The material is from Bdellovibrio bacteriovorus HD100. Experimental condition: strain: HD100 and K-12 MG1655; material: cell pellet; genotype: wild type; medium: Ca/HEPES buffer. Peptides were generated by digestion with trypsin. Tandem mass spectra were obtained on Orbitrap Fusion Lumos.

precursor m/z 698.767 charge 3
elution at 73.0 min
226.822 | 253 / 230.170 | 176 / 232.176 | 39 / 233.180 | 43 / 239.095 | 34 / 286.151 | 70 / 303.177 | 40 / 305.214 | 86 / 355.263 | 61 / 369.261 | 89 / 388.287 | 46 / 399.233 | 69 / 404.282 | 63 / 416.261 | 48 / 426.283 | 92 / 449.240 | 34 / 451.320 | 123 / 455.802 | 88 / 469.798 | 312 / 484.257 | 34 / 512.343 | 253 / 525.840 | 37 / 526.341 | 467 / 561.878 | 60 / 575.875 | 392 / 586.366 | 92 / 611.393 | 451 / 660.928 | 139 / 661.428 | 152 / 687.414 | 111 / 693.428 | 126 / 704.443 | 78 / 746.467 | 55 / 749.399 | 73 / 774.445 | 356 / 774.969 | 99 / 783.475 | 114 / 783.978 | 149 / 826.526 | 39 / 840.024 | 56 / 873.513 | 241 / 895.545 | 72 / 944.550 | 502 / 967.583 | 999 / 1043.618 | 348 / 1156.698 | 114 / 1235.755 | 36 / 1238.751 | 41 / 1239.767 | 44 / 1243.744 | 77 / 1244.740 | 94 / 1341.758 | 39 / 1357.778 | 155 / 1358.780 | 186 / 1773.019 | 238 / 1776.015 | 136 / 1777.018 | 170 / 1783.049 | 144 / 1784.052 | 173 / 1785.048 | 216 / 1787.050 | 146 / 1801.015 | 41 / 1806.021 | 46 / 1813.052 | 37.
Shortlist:
1) [TMTpro]-K[TMTpro]NSLVAVSTGLLQR	0.99
Chemical formula: C80[13C]14H166N22[15N]4O26; Monoisotopic mass: 2093.2818 Da; Matched intensity: 55%; Source protein: Protease HtpX homolog (htpX, Q6MNG9); Protein's organism: Bdellovibrio bacteriovorus; Stretches of unproven order: Q13-R14
Peak assignments: y2-NH3 at 286.15 | y2 at 303.18 | cleaved tag at 305.21 | b1 2+ at 369.26 | y3-NH3 at 399.23 | y3 at 416.26 | b2 2+ at 426.28 | b3 2+ at 469.80 | b4 2+ at 526.34 | b5 2+ at 575.88 | y5 at 586.37 | b6 2+ at 611.39 | b7 2+ at 660.93 | b7 2+ isotope at 661.43 | y6 at 687.41 | b8 2+ at 704.44 | y7 at 774.45 | b10-NH3 2+ at 774.97 | b10 2+ at 783.48 | b10 2+ isotope at 783.98 | b11 2+ at 840.02 | y8 at 873.51 | y9 at 944.55 | y10 at 1043.62 | y11 at 1156.70 | y12 at 1243.74 | y12 isotope at 1244.74 | y13 at 1357.78 | y13 isotope at 1358.78